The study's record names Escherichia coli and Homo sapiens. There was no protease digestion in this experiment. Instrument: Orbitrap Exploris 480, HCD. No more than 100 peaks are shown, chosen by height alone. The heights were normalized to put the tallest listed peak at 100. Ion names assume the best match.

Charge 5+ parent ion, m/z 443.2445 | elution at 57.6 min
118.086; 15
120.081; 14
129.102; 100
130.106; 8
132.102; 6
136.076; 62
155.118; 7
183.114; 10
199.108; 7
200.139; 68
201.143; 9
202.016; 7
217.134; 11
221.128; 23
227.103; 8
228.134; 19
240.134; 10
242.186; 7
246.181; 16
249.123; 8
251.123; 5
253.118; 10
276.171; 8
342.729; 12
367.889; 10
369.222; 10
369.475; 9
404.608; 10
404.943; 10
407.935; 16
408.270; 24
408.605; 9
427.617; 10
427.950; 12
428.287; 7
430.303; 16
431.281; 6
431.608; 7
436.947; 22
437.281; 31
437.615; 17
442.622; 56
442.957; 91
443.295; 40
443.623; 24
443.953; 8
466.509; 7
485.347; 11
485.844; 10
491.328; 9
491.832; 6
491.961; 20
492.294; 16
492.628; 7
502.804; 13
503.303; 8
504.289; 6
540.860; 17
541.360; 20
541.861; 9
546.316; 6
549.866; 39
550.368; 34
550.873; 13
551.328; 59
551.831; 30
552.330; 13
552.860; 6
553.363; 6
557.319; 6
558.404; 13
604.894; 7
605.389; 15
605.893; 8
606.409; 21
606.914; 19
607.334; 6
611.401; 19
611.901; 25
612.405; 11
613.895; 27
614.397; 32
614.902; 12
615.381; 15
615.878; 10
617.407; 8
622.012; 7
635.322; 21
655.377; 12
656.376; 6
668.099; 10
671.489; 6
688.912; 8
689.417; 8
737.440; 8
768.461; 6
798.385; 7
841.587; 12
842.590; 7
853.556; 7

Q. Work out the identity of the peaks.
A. imm. Y = 136.08 | y9++ = 551.33 | y9++ 13C = 551.83 | a2+ = 221.13 | y12+++ = 491.96 | y12+++ 13C = 492.29 | y10++ = 615.38 | imm. F = 120.08 | y8++ = 502.80 | y9++ 13C2 = 552.33 | y10++ 13C = 615.88 | y9+++ = 367.89 | y11++ = 688.91 | y11++ 13C = 689.42 | y12++ = 737.44 | b2+ = 249.12 | y8++ 13C = 503.30 | y12+++ 13C2 = 492.63 | y13+++ = 546.32

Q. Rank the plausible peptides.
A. TFTPEYPFKPPKVTFRTR (high)
Another precursor seems to contribute: NLEKGLLKALKV/3 at m/z 442.62, with y1+ = 118.09 | b2+ = 228.13 | y2+ = 246.18 | y4+ = 430.30 | b6+ = 655.38 | b7+ = 768.46 | y8+ = 841.59